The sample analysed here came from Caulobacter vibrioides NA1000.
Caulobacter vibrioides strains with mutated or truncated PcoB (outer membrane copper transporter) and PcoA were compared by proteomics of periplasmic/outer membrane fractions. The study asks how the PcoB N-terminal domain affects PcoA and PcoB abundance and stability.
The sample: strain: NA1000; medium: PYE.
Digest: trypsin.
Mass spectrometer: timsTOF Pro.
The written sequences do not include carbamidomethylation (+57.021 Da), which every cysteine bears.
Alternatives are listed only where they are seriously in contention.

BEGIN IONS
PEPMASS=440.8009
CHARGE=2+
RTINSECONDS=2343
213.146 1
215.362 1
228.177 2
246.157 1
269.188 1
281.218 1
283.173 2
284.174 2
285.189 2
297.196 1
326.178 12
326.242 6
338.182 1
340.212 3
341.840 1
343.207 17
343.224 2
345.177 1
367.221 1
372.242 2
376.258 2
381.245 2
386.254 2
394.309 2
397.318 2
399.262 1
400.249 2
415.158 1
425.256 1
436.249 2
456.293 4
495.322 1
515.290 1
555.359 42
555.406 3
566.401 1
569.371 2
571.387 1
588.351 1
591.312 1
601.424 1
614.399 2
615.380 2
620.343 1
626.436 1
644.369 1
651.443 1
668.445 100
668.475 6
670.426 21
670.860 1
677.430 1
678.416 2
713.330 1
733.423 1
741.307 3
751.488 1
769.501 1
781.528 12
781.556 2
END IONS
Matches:
- VLLLVPAR, probability 0.98
Formula: C42H77N11O9
Precursor error: -3.8 ppm
Intensity explained: 64%
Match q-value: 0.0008
Taxon: Caulobacter vibrioides
Precursor neutral mass: 879.587 Da
Specificity: one end was not made by the enzyme
Annotated peaks: 246.157: y2, 326.178: y3-NH3, 326.242: b3, 343.207: y3, 555.359: y5, 668.445: y6, 781.528: y7